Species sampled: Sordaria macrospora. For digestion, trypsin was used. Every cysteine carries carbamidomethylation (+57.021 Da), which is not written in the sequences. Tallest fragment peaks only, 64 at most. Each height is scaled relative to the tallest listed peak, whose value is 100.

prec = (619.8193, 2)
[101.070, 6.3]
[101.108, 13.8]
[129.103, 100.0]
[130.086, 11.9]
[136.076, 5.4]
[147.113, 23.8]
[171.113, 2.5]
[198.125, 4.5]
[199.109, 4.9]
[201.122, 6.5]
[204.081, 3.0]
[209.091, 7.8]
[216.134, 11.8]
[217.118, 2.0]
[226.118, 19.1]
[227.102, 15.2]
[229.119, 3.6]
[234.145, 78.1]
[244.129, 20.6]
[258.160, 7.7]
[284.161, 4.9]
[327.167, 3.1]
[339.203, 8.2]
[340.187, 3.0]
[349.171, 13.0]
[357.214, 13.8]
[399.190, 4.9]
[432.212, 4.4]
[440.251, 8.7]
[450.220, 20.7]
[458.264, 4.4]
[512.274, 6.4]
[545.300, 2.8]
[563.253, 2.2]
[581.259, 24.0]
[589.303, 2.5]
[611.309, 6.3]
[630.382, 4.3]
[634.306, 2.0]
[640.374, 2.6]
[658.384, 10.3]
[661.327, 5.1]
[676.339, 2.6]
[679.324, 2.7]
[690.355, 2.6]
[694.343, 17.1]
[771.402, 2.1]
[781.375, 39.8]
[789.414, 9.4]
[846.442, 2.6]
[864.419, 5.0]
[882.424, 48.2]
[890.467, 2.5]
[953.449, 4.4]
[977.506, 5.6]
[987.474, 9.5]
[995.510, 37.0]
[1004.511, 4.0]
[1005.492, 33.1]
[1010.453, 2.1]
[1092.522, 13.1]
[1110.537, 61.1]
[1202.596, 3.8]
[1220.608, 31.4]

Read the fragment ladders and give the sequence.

The precursor has m/z 619.8193 and charge 2+, which gives a neutral mass of 1237.624 Da.

The y-ion series, read from the C-terminus, with a start of 19.018 (water plus a proton):
y1 147.113: +128.095 = K
y2 234.145: +87.032 = S
y3 349.171: +115.026 = D
y4 450.220: +101.049 = T
y5 581.259: +131.039 = M
y6 694.343: +113.084 = L/I
y7 781.375: +87.032 = S
y8 882.424: +101.049 = T
y9 995.510: +113.086 = L/I
y10 1110.537: +115.027 = D
Whole peptide (MH+) minus the last y ion: 128.09 = K

b ladder, starting at 1.007 for a proton, read from the N-terminus:
b2 244.129: +243.122 = possibly D + K, or R + S (order not shown)
b3 357.214: +113.085 = L/I
b4 458.264: +101.050 = T
b5 545.300: +87.036 = S
b6 658.384: +113.084 = L/I
b7 789.414: +131.030 = M
b8 890.467: +101.053 = T
b9 1005.492: +115.025 = D
b10 1092.522: +87.030 = S
The last b ion falls 128.10 short of MH+ minus water, which corresponds to K

Matched peptide: KDLTSLMTDSK. Calculated mass: 1237.622 Da. The masses do not tell L from I, so that choice is not read from the ladders.

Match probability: 0.99
Fragment annotation:
a1: 101.108
y1-H2O: 129.103
y1-NH3: 130.086
y1: 147.113
a2: 216.134
y2-NH3: 217.118
b2-H2O: 226.118
b2-NH3: 227.102
internal-DL: 229.119
y2: 234.145
b2: 244.129
b3-H2O: 339.203
b3-NH3: 340.187
y3: 349.171
b3: 357.214
y4-H2O: 432.212
b4-H2O: 440.251
y4: 450.220
b4: 458.264
b5: 545.300
y5-H2O: 563.253
y5: 581.259
precursor-NH3++: 611.309
a6: 630.382
b6-H2O: 640.374
b6: 658.384
y6-H2O: 676.339
y6: 694.343
b7-H2O: 771.402
y7: 781.375
b7: 789.414
y8-H2O: 864.419
y8: 882.424
b8: 890.467
y9-H2O: 977.506
b9-H2O: 987.474
y9: 995.510
b9: 1005.492
b10: 1092.522
y10: 1110.537
Likely also present: LSQIGNQISAGVTGGGRDK (3+), giving b2 201.122, y6 589.303, y7 690.355, y9 846.442, y11 1004.511